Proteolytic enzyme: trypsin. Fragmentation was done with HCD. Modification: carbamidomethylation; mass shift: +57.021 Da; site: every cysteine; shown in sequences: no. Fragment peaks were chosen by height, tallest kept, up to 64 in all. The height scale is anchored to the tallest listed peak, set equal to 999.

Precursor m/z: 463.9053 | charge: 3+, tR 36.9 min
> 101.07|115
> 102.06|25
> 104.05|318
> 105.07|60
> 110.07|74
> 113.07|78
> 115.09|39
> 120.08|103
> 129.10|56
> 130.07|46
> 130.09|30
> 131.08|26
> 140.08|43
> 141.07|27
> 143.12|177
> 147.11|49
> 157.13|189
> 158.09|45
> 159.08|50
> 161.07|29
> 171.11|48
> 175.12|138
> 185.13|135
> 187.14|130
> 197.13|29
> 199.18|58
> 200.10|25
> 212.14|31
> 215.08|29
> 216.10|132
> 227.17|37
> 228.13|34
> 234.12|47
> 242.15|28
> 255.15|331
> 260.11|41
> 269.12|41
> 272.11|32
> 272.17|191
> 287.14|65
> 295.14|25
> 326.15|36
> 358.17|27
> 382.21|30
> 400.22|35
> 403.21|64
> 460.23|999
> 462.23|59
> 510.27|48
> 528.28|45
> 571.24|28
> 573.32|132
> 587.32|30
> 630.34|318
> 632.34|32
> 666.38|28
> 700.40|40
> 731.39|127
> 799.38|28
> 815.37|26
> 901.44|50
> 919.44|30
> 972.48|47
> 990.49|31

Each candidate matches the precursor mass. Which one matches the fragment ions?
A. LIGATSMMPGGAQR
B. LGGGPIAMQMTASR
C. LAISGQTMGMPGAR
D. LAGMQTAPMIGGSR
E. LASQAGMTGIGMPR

Select E (LASQAGMTGIGMPR). Matches among the b and y ions: 2 for A, 4 for B, 3 for C, 4 for D and 12 for E.

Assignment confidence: high
Ion assignments: {"460.23": "y4", "255.15": "y2-17", "104.05": "M immonium", "630.34": "y6", "272.17": "y2", "157.13": "a2", "143.12": "int GI-28", "175.12": "y1", "185.13": "b2", "573.32": "y5", "216.10": "int SQ", "731.39": "y7", "101.07": "Q immonium", "287.14": "int ASQ", "403.21": "y3", "159.08": "int AS", "901.44": "y9-18", "171.11": "int GI", "510.27": "b6-18", "972.48": "y10-18", "528.28": "b6", "158.09": "y1-17", "269.12": "int ASQ-18", "260.11": "int AGM", "400.22": "b4", "228.13": "int GIG", "990.49": "y10", "382.21": "b4-18", "919.44": "y9", "799.38": "b9-18", "141.07": "int AS-18", "358.17": "int ASQA", "131.08": "int AS-28", "200.10": "int QA"}